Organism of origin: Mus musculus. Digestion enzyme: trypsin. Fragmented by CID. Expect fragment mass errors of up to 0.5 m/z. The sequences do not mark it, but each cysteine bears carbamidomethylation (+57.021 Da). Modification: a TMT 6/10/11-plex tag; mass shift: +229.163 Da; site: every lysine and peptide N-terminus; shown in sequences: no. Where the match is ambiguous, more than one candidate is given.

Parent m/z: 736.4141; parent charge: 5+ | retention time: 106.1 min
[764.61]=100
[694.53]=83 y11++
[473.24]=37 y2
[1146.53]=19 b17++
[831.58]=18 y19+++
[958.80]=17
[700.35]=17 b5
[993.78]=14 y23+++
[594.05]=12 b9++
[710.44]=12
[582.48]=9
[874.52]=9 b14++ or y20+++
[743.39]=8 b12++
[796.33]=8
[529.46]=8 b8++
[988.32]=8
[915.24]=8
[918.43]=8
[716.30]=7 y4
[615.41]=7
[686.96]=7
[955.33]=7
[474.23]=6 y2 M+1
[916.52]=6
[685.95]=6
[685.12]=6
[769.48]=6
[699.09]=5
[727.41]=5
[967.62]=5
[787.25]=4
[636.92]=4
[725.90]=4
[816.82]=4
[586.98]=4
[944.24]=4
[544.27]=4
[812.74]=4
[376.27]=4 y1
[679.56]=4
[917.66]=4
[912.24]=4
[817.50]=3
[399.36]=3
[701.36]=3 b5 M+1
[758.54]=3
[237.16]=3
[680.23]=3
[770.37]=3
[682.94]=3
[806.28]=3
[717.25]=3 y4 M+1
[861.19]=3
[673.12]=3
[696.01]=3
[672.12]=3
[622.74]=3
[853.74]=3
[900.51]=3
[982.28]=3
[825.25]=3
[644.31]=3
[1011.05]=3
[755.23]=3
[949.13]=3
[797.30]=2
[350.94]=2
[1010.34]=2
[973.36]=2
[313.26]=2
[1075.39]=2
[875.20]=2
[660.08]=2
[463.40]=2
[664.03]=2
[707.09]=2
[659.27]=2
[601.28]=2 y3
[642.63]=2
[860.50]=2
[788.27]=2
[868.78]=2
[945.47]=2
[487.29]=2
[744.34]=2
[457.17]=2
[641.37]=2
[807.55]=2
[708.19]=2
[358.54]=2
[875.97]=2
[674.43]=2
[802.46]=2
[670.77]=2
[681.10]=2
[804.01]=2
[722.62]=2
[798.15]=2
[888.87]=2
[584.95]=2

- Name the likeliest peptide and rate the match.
  TAGQLPFLEGEIFDSVKPGLSAFVDQPK
ID confidence: 0.99